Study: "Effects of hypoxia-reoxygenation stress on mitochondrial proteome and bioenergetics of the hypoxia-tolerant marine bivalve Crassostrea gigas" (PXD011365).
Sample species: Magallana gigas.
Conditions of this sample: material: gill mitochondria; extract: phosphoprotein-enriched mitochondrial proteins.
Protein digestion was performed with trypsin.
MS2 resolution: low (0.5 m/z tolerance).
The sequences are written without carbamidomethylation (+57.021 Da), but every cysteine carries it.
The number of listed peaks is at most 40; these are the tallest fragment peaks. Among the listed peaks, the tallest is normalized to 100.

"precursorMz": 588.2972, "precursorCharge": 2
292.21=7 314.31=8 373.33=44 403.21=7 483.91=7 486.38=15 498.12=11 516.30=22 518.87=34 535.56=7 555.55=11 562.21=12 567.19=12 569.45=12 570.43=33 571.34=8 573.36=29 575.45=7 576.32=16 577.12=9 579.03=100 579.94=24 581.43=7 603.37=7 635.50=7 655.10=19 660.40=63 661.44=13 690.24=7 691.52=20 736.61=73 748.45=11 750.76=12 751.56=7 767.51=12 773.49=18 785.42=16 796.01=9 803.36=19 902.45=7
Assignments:
373.33  y3+
403.21  b4+
486.38  y4+
516.30  b5+
573.36  y5+
579.03  precursor-H2O++
603.37  b6+
660.40  y6+
661.44  y6+ M+1
690.24  b7+
773.49  y7+
785.42  b8-H2O+
803.36  b8+
902.45  y8+
Potential peptides: {"TGDELSSLPTR": "99%"}
Modified residues: none
Molecular formula: C48H82N14O20
Monoisotopic mass: 1174.5830 Da
Precursor mass error: -2.7 ppm
Share of listed intensity explained: 48%
Bond coverage: 6 of 10
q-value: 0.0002
Observed mass: 1174.580 Da